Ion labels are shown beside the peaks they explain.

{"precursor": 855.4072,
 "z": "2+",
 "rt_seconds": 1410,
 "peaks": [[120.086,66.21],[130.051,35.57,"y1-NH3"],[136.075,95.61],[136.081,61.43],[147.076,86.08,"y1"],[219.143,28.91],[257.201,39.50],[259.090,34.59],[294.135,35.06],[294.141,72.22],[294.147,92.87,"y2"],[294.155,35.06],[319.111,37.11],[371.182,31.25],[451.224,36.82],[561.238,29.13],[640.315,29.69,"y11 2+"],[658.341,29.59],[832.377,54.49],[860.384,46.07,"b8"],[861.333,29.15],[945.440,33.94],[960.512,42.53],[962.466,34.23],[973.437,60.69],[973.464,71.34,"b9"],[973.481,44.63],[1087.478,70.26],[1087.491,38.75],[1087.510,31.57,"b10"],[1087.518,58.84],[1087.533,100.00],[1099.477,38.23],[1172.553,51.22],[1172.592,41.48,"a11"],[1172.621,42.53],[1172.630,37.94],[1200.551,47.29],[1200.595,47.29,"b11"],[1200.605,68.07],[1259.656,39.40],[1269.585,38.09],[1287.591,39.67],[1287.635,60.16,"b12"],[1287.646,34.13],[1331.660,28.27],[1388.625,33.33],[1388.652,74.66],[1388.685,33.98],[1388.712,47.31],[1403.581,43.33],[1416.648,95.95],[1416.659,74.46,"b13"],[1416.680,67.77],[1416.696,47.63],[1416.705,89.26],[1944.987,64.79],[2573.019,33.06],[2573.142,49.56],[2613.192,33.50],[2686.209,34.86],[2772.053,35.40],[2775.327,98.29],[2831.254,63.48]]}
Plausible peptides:
* SDIDRDGTINLSEFQ | firm, 99%
Modifications: none
Molecular formula: C71H112N20O29
Calculated mass: 1708.7904 Da
Precursor mass error: +5.5 ppm
Intensity explained: 19%
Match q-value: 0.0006

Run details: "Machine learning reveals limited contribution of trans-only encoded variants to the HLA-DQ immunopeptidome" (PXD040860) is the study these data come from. The sample under study is from Homo sapiens. Sample conditions: run type: fraction series; strain: IHW09090; material: HLA-homozygous B lymphoblastoid cells; medium: RPMI with 15% fetal bovine serum and sodium pyruvate; extract: HLA-DQ-bound peptides (SPVL3 antibody affinity eluate); fraction: RP-HPLC fraction 23. Data were acquired on peptides that had not been treated with a protease. Instrument: TripleTOF 5600.